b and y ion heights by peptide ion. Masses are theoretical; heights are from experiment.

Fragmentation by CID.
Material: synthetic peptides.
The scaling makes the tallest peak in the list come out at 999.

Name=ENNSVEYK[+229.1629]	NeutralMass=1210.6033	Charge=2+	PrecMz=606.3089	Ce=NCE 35
mz[244.093] = 20 b2, mz[358.136] = 20 b3, mz[376.276] = 370 y1, mz[427.745] = 30 y5(2+), mz[445.168] = 40 b4, mz[484.766] = 40 y6(2+), mz[539.339] = 539 y2, mz[541.788] = 20 y7(2+),
mz[544.236] = 150 b5, mz[668.382] = 999 y3, mz[673.279] = 70 b6, mz[767.450] = 180 y4, mz[836.342] = 50 b7, mz[854.482] = 80 y5, mz[968.525] = 40 y6
END

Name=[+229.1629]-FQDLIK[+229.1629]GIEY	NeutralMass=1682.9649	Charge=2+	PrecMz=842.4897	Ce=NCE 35
mz[377.239] = 70 b1, mz[505.297] = 50 b2, mz[602.379] = 330 b6(2+), mz[620.324] = 619 b3, mz[630.889] = 320 b7(2+), mz[687.431] = 589 b8(2+), mz[733.408] = 160 b4, mz[751.953] = 999 b9(2+),
mz[846.492] = 40 b5, mz[951.571] = 80 y6, mz[1064.655] = 430 y7, mz[1179.682] = 80 y8, mz[1203.750] = 10 b6, mz[1307.741] = 60 y9
END

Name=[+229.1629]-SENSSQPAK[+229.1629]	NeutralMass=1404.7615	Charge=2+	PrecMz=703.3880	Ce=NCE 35
mz[317.202] = 70 b1, mz[376.276] = 270 y1, mz[446.245] = 140 b2, mz[447.313] = 40 y2, mz[544.366] = 999 y3, mz[545.291] = 60 y8(2+), mz[560.288] = 130 b3, mz[647.320] = 100 b4,
mz[672.424] = 60 y4, mz[734.352] = 130 b5, mz[759.456] = 130 y5, mz[846.488] = 100 y6, mz[862.410] = 689 b6, mz[959.463] = 50 b7, mz[960.531] = 160 y7, mz[1030.500] = 230 b8,
mz[1089.574] = 70 y8
END

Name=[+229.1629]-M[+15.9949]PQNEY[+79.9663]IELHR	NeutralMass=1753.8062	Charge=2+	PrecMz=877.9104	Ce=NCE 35
mz[377.206] = 40 b1, mz[425.262] = 10 y3, mz[689.811] = 10 y10(2+), mz[845.402] = 999 b5, mz[1330.559] = 10 b8, mz[1378.615] = 100 y10, mz[1580.702] = 10 b10
END

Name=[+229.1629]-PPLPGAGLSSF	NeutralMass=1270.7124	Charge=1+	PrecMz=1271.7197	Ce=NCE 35
mz[424.276] = 20 b2, mz[510.256] = 10 y5, mz[537.360] = 999 b3, mz[634.413] = 20 b4, mz[691.434] = 170 b5, mz[735.367] = 669 y8, mz[762.471] = 380 b6, mz[819.493] = 400 b7,
mz[848.451] = 40 y9, mz[932.577] = 639 b8, mz[945.504] = 80 y10, mz[1019.609] = 450 b9, mz[1106.641] = 529 b10
END